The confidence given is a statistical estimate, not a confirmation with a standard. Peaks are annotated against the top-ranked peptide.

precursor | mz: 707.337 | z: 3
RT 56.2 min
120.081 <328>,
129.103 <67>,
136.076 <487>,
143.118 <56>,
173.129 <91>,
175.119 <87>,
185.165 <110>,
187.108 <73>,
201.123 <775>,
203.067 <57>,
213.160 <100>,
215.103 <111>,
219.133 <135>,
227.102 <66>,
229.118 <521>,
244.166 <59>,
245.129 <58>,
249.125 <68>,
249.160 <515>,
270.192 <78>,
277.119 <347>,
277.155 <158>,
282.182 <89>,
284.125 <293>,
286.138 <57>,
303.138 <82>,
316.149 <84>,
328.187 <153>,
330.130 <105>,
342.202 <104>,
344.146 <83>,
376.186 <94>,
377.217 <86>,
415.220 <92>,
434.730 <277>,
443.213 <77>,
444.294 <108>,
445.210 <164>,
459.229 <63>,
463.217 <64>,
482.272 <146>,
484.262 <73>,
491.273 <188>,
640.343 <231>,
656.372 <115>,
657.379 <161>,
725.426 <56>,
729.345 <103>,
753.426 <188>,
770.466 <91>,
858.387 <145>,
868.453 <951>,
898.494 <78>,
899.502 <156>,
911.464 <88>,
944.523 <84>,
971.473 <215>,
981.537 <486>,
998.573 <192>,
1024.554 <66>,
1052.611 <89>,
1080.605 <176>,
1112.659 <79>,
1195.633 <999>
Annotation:
* 175.119 = y1 +R
* 484.262 = y4 +THA
* 729.345 = y6 +NM
* 858.387 = y7 +E
* 971.473 = y8 +L
* 277.155 = b2 +YI
* 249.160 = a2
* 136.076 = immonium Y
Potential peptides: {"YIVDDLDDSILENMTHAR": "90%"}
Mods: none; Molecular formula: C90H142N24O33S; Theoretical neutral mass: 2118.9892 Da; Bond coverage: 6 of 17; From protein: Casein kinase II subunit beta' (CKB2, P38930); Location: 81-98; Organism: Saccharomyces cerevisiae; Cleavage: one end was not made by the enzyme; Order taken from the database: Y1-I2, V3-I10, N13-M14, T15-A17

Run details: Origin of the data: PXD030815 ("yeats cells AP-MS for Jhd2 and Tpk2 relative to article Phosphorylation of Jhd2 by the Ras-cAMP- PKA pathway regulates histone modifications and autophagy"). The sample analysed here came from Saccharomyces cerevisiae. The study asks how glucose availability, via the Ras-cAMP-PKA pathway, regulates histone H3K4 trimethylation through phosphorylation of the demethylase Jhd2 by the PKA subunit Tpk2. Affinity purification-mass spectrometry of tagged Jhd2 and Tpk2 from yeast was used to find interacting proteins and to map Jhd2 phosphorylation sites (S321, S340). Sample details: material: affinity-purified protein complexes from cell lysate; medium: YPD rich medium; time: grown to OD600 1.0; extract: anti-FLAG or IgG bead affinity purification, on-bead trypsin digest. Proteolysis: trypsin. Instrument used: Q Exactive HF. Fragmentation used: HCD.